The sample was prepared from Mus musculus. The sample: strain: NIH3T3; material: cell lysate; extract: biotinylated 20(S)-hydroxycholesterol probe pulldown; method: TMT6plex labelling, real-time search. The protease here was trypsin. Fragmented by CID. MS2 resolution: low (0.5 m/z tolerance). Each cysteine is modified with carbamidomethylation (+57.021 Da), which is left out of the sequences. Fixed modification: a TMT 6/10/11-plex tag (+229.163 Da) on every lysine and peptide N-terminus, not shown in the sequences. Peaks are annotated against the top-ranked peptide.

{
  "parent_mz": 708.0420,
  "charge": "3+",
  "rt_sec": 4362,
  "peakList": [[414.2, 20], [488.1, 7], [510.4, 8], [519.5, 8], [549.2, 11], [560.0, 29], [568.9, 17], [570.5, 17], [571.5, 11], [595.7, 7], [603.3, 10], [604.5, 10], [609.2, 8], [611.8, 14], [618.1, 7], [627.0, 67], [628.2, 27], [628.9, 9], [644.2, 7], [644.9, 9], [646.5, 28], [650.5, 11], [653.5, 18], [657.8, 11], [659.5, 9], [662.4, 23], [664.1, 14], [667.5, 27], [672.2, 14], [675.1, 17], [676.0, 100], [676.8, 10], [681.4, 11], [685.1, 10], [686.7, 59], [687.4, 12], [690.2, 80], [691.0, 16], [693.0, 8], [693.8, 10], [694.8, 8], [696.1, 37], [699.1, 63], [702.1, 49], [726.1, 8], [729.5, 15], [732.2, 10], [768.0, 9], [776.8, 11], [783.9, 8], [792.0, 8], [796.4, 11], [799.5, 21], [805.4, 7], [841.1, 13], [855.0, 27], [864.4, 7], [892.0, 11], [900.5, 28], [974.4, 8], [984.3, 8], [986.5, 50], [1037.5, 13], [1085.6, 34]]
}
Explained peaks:
- y(4), 414.2
- y(6) +GV, 570.5
- y(8) +TQ, 799.5
- y(9) +T, 900.5
- y(10) +H, 1037.5
- y(10)^2+, 519.5
- y(11)^2+ +V, 568.9
- y(13)^2+ +QD, 690.2
- b(4), 646.5
- b(7) +PQD, 986.5
- b(8) +V, 1085.6
- b(9)^2+ +H, 611.8
- b(10)^2+ +T, 662.4
- b(12)^2+ +TQ, 776.8
- b(13)^2+ +G, 805.4
- b(14)^2+ +V, 855.0
- b(17)^2+ +PAA, 974.4
- y(10)-H2O^2+, 510.4
- b(10)-H2O^2+, 653.5
- b(12)-H2O^2+, 768.0
- p-H2O^3+, 702.1
Candidate: EVSTPQDVHTTQGVPAAR (confidence 99%)
Chemical formula: C87[13C]4H149N26[15N]O31 | Calculated monoisotopic mass: 2121.1017 Da | Error: +1.1 ppm | Intensity explained: 39% | Protein: Intermembrane lipid transfer protein VPS13C (Vps13c, Q8BX70) | Neutral mass: 2121.104 Da | Stretches of unproven order: E1-T4, Q6-D7, T11-Q12, P15-A17